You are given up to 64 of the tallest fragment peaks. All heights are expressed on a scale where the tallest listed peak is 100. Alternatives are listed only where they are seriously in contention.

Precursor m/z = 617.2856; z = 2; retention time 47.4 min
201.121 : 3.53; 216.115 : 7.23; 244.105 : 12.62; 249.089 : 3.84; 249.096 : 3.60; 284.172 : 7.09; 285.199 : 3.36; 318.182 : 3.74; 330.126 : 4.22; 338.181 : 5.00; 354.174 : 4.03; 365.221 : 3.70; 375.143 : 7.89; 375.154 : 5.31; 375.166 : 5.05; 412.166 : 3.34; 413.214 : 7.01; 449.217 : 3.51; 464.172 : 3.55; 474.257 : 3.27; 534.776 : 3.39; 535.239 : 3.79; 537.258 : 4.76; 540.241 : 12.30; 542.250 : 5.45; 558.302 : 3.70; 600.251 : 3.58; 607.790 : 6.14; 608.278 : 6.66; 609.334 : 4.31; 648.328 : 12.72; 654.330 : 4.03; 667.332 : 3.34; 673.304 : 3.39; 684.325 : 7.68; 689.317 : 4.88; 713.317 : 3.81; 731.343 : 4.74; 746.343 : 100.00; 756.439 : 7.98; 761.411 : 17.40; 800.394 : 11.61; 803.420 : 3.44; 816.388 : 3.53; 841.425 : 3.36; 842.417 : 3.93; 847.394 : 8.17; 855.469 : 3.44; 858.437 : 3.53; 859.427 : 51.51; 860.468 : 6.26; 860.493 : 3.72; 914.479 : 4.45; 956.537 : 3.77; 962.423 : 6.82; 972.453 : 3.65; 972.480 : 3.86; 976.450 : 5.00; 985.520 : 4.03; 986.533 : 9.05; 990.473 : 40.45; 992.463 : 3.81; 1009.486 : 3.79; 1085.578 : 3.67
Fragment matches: y2 284.172, y3 413.214, y4 542.250, y5 689.317, y6 746.343, y7 859.427, y8 990.473, b2 244.105, b3 375.143, y7-H2O 841.425, y7-NH3 842.417, y8-H2O 972.453, b9-H2O^2 535.239, a2 216.115, parent-H2O^2 608.278, int IGF 318.182, int MIGF 449.217
Matches:
1. GWMIGFEEHK [99%]
Formula: C57H80N14O15S
Bonds covered: 7 of 9
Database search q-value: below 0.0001
Precursor neutral mass: 1232.557 Da
Order taken from the database: G1-W2, H9-K10

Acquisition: Biological source: Homo sapiens. Cleavage enzyme: trypsin. The instrument was autoflex.